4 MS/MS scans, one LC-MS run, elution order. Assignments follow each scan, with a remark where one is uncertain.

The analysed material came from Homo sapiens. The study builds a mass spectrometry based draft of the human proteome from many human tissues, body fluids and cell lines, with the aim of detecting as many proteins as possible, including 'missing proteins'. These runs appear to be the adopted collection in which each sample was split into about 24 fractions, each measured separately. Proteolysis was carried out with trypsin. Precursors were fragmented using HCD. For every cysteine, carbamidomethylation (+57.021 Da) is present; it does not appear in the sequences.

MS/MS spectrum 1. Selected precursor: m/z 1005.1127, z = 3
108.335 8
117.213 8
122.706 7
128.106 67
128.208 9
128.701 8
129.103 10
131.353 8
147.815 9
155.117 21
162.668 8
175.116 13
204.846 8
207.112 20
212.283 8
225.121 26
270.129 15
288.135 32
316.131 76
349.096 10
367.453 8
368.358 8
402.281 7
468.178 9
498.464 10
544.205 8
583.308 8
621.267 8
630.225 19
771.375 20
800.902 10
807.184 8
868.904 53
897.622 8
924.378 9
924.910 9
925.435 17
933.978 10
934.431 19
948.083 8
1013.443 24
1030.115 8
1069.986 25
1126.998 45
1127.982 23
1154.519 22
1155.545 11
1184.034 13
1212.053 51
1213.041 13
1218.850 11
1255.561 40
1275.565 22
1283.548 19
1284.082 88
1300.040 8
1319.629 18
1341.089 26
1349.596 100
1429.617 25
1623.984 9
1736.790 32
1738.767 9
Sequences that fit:
1. [Acetyl]-LCMGSGLNLCEPNNKEGYYGYTGAFR [almost certain, 99%]
Labelled peaks:
y_1 175.116
y_7 771.375
y_8 934.431
y_10 1154.519
y_11 1283.548
y_15 1736.790
y_15²⁺ 868.904
y_17²⁺ 1013.443
y_18²⁺ 1069.986
y_19²⁺ 1126.998
y_21²⁺ 1212.053
y_22²⁺ 1255.561
y_23²⁺ 1284.082
y_24²⁺ 1349.596
y_25²⁺ 1429.617
b_2 316.131
y_16-NH3²⁺ 924.910
y_23-NH3²⁺ 1275.565
y_24-NH3²⁺ 1341.089
b_6-H2O 630.225
a_1 128.106
a_2 288.135
int CMG 349.096

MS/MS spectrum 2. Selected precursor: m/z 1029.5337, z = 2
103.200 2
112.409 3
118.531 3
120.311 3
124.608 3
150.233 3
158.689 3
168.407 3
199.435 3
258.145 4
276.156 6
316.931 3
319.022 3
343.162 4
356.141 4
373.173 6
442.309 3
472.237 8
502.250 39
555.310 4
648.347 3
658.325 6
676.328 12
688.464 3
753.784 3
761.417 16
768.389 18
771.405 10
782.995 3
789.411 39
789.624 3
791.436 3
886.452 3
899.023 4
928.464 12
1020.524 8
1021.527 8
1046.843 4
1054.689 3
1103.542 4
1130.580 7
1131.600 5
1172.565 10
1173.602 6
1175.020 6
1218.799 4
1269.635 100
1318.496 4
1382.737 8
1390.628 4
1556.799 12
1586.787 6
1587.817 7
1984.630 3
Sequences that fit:
1. [Acetyl]-KSDVGFLPPFPTLDPEEK [almost certain, 99%]
Labelled peaks:
y_2 276.156
y_4 502.250
y_8 928.464
y_10 1172.565
y_11 1269.635
y_12 1382.737
y_14 1586.787
b_2 258.145
b_3 373.173
b_4 472.237
b_6 676.328
b_7 789.411
b_8 886.452
b_10 1130.580
b_14 1556.799
b_3-NH3 356.141
b_6-H2O 658.325
b_7-H2O 771.405
a_7 761.417
precursor-H2O²⁺ 1020.524

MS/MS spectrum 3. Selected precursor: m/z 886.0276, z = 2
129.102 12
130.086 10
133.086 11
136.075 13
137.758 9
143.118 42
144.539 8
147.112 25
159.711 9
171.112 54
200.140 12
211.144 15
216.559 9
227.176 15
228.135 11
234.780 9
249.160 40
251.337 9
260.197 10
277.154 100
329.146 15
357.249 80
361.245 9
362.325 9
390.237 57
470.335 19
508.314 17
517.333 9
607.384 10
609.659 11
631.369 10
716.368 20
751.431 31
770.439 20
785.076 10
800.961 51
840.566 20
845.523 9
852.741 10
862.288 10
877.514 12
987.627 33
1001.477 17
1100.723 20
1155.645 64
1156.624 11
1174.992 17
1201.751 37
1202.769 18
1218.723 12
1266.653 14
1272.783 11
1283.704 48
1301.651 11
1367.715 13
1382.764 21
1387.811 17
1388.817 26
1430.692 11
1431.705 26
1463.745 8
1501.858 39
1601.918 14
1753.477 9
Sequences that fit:
1. AVVNDATIFKLELPLK [almost certain, 99%]
Labelled peaks:
y_1 147.112
y_2 260.197
y_3 357.249
y_4 470.335
y_7 840.566
y_8 987.627
y_9 1100.723
y_10 1201.751
y_11 1272.783
y_12 1387.811
y_13 1501.858
y_13²⁺ 751.431
y_14²⁺ 800.961
b_2 171.112
y_1-H2O 129.102
y_1-NH3 130.086
b_11-NH3 1155.645
b_12-H2O 1283.704
a_2 143.118
precursor-NH3²⁺ 877.514
int LP 211.144
int VND 329.146
y_12 iso1 1388.817

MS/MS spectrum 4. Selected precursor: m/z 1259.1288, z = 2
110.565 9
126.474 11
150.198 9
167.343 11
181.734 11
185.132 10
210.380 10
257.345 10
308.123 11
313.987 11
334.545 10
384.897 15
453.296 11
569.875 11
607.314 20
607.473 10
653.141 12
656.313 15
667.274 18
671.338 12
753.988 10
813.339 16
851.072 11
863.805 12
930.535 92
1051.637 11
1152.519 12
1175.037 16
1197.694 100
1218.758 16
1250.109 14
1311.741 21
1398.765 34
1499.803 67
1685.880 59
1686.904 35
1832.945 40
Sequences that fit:
1. YGSYNVFWTSNPGLPLLTEMVK at M+1 [more likely than not, 80%]
2. YGSYN[Deamidated]VFWTSNPGLPLLTEMVK [less likely, 5%]
Deamidation and a 13C precursor both add about 1 Da.
Labelled peaks under the best match:
y_5 607.314
y_8 930.535
y_11 1197.694
y_12 1311.741
y_13 1398.765
y_14 1499.803
y_15 1685.880
y_16 1832.945
b_3 308.123
b_6-NH3 667.274
precursor-NH3²⁺ 1250.109